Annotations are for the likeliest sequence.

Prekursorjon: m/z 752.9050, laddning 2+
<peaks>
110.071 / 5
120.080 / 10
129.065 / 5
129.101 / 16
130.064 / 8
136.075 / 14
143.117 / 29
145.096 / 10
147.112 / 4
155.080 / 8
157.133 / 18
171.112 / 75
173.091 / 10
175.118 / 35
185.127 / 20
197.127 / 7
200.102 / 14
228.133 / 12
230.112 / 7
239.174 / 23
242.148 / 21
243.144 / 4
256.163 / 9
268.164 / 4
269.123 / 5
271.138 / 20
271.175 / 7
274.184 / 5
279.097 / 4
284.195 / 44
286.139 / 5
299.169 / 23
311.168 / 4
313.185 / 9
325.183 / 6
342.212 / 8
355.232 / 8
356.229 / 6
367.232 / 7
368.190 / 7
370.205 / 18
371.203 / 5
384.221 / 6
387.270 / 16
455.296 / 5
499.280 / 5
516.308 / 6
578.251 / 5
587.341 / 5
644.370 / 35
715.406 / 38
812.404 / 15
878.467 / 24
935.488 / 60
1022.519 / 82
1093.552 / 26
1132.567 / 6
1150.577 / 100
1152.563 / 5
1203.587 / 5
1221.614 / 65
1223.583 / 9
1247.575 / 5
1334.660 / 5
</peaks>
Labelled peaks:
  175.12 y1+
  274.18 y2+
  387.27 y3+
  516.31 y4+
  587.34 y5+
  644.37 y6+
  715.41 y7+
  878.47 y8+
  935.49 y9+
  1022.52 y10+
  1093.55 y11+
  1150.58 y12+
  1221.61 y13+
  171.11 b2+
  284.20 b3+
  355.23 b4+
  499.28 y4-NH3+
  1132.57 y12-H2O+
  143.12 a2+
  129.07 internal AG
  157.13 internal AI-CO
  185.13 internal AI
  200.10 internal AGA
  242.15 internal IAG
  256.16 internal AIA
  313.19 internal AIAG
  136.08 Imm-Y
ID: VAIAGASGYAGAELVR (prob. 99%)
Modifications: none | Theoretical neutral mass: 1503.8045 Da | Precursor mass error: -6.0 ppm | Explained intensity: 71% | Source protein: N-acetyl-gamma-glutamyl-phosphate reductase (argC, A0A0K2GB54) | Species: Nitrospira moscoviensis | Order taken from the database: V1-A2

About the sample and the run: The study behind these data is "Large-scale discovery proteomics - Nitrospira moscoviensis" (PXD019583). This one is from Nitrospira moscoviensis. Experimental condition: run type: fraction series; strain: M-1; genome: NZ_CP011801.1; material: cells; medium: NOB mineral salts medium with nitrite; setting: membrane bioreactor, steady state; extract: soluble protein fraction, high pH reversed-phase fractionated; fraction: high pH fraction 4. The digestion used trypsin. The instrument used was Q Exactive.